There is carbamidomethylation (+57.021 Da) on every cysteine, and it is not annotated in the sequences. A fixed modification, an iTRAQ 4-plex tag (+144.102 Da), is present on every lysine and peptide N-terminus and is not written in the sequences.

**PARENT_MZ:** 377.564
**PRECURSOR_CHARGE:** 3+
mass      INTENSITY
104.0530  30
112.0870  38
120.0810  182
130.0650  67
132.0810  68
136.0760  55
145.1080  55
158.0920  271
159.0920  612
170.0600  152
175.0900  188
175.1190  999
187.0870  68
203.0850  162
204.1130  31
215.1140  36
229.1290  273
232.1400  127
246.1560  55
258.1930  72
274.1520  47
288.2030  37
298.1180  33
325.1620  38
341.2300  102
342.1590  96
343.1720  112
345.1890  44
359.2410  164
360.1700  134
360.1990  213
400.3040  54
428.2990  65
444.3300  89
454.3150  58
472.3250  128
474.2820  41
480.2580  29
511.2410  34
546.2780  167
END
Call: LTLLWQGR
Confidence: secure, 99%
Could also be: none close
Cleavages seen: 7 of 7
Source protein: Epididymal-specific lipocalin-8 (Lcn8, Q924P3)
Location: 118-125
Species: Mus musculus
Precursor neutral mass: 1129.670 Da
Ions assigned: y1 at 175.12, immonium W at 159.09, y1-17 at 158.09, y3 at 360.20, y4 at 546.28, b2 at 359.24, b3 at 472.33, y2 at 232.14, y3-17 at 343.17, b2-18 at 341.23, a3 at 444.33, b1 at 258.19, b3-18 at 454.32, cleaved tag at 145.11, immonium R-17 at 112.09, y2-17 at 215.11

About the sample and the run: The biological source of the sample is Mus musculus. The sample: material: sperm; itraq mix: Cmtm4 knockout and wild type. Proteolysis was carried out with trypsin. MS/MS acquired on Q Exactive.